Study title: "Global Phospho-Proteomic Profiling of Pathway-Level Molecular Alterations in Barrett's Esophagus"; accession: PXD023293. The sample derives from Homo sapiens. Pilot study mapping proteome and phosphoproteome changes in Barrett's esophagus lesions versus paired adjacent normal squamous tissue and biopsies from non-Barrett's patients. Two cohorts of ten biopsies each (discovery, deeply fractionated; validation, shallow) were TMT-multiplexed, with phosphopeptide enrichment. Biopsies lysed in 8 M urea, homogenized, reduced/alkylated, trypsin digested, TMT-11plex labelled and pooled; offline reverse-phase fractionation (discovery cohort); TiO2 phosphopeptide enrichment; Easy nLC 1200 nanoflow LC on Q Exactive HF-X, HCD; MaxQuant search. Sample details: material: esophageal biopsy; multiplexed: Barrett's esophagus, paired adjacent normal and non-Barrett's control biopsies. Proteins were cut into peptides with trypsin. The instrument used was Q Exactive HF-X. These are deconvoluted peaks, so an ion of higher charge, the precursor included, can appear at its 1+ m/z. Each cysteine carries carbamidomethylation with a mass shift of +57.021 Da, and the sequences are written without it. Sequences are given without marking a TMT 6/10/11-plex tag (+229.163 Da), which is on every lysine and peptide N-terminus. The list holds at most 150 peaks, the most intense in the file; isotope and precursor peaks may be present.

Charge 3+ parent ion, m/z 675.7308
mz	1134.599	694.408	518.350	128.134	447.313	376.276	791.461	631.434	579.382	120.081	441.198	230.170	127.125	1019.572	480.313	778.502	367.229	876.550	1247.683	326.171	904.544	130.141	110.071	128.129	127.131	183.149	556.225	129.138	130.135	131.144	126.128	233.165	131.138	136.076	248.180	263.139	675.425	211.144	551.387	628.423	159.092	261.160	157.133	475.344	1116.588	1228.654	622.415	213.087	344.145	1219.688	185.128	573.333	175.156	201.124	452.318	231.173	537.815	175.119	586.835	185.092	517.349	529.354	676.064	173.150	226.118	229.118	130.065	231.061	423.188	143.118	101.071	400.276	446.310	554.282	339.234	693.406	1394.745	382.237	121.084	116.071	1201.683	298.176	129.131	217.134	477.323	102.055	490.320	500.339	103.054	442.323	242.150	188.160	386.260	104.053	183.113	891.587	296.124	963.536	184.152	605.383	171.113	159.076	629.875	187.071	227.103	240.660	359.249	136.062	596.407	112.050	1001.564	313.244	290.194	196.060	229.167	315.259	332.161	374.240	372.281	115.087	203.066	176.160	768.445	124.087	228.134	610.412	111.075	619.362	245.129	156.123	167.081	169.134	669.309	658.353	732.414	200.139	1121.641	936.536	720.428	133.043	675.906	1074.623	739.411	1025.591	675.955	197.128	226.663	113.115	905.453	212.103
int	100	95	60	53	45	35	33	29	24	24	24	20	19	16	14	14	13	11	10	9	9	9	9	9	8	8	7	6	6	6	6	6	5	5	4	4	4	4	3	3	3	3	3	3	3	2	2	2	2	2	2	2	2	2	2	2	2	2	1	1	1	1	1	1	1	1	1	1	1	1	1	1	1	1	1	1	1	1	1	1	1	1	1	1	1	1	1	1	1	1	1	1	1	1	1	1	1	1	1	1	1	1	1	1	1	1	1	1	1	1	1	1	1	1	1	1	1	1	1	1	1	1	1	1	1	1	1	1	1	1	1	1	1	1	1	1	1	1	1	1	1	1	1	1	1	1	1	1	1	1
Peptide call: HLVDPIDDLFLAAK, probability 99%
Precursor mass error: -0.3 ppm
Share of listed intensity explained: 89%
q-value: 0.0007
Protein: D-glutamate cyclase, mitochondrial (DGLUCY, Q7Z3D6)
Position in protein: 455-468
Organism: Homo sapiens
Observed mass: 2024.171 Da
Matched peaks:
1134.60 b8
694.41 b4
518.35 y3
128.13 reporter ion
447.31 y2
376.28 y1
791.46 b5
631.43 y4
579.38 b3
120.08 Imm-F
441.20 int. DPID
230.17 cleaved tag
127.13 reporter ion
1019.57 b7
480.31 b2
778.50 y5
367.23 b1
876.55 a6
1247.68 b9
326.17 int. DPI
904.54 b6
130.14 reporter ion
110.07 Imm-H
128.13 reporter ion
127.13 reporter ion
183.15 int. PI-28
129.14 reporter ion
130.14 reporter ion
131.14 reporter ion
126.13 reporter ion
233.17 int. LF-28
131.14 reporter ion
211.14 int. PI
551.39 a3
261.16 int. LF
157.13 int. LA-28
1116.59 b8-18
213.09 int. DP
344.15 int. IDD
1219.69 a9
185.13 int. LA
201.12 int. ID-28
452.32 a2
231.17 cleaved tag isotope
185.09 int. DP-28
229.12 int. ID
231.06 int. DD
554.28 int. PIDDL
339.23 a1
1394.75 b10
121.08 Imm-F isotope
129.13 reporter ion
500.34 y3-18
891.59 y6
184.15 int. PI-28 isotope
240.66 b2^2+
359.25 y1-17
1001.56 b7-18
290.19 b3^2+
203.07 int. DD-28
111.08 Imm-H isotope
1121.64 y8